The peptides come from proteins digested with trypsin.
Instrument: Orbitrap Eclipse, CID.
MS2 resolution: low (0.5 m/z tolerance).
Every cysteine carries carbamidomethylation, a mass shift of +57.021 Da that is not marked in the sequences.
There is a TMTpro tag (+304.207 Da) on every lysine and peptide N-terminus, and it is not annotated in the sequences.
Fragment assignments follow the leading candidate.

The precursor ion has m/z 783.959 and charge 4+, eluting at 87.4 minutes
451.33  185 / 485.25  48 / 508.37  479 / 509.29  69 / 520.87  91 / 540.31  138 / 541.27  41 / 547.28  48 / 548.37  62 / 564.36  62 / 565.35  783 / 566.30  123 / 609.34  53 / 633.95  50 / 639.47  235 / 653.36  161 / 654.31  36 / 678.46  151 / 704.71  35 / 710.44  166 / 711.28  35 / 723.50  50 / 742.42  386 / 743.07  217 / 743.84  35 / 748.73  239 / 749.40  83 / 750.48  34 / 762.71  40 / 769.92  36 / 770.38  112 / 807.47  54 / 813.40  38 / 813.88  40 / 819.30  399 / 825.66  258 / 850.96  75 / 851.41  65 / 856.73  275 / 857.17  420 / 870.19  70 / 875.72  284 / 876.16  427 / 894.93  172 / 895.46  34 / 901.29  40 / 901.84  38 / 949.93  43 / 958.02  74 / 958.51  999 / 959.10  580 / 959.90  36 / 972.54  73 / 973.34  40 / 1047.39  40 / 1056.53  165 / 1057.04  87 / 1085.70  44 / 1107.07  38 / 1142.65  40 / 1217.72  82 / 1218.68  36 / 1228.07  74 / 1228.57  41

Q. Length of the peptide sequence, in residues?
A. Residue count: 20.

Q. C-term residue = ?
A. Residue: lysine (K).

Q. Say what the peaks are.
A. 451.33 -> y_1, 508.37 -> y_2, 565.35 -> y_3, 807.47 -> y_5, 1217.72 -> y_9, 609.34 -> y_9 2+, 825.66 -> y_10 2+, 819.30 -> y_17 3+, 520.87 -> b_6 2+, 742.42 -> b_10 2+, 958.51 -> b_11 2+, 1056.53 -> b_13 2+, 548.37 -> y_3-NH3, 678.46 -> y_4 or b_3, 509.29 -> y_2 isotope, 566.30 -> y_3 isotope, 1218.68 -> y_9 isotope

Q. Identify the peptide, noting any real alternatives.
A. LIM[Oxidation]QYASENIKPVTLELGGK, 99%

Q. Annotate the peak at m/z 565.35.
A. For m/z 565.35, the assignment is y_3: the last 3 residues (GGK), charge 1+.

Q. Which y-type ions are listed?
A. y1, y2, y3, y5, y9, y10 and y17.

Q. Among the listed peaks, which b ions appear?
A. b6, b10, b11 and b13.

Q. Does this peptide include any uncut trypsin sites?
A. No site was missed.